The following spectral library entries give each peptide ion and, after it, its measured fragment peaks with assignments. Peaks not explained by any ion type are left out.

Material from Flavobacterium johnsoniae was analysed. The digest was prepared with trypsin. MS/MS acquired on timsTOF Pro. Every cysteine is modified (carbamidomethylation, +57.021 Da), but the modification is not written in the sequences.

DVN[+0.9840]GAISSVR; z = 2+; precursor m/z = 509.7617
330.130	2	b3
448.253	22	y4
561.339	23	y5
632.365	12	y6
689.390	16	y7
786.405	3	y8-18
787.395	6	y8-17
804.422	100	y8
ID confidence: very high, 99%

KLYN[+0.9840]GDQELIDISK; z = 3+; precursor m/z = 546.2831
260.640	3	b4^2
288.084	3	N[+0.9840]GD internal
342.200	3	LID internal
346.662	3	b6^2
387.240	6	b3-18
405.248	16	b3
416.143	4	N[+0.9840]GDQ internal
451.142	6	YN[+0.9840]GD internal
462.256	31	y4
464.259	3	y8-18^2
471.243	4	ELID internal
520.273	8	b4
540.613	6	prec-17^3
575.340	100	y5
577.294	20	b5
674.314	5	b6-18
688.425	82	y6
692.328	35	b6
792.389	3	a7
803.350	8	b7-17
817.471	32	y7
820.385	15	b7
932.394	9	b8-17
949.425	54	b8
1044.512	3	b9-18
1045.472	8	b9-17
1062.506	7	b9
ID confidence: very high, 99%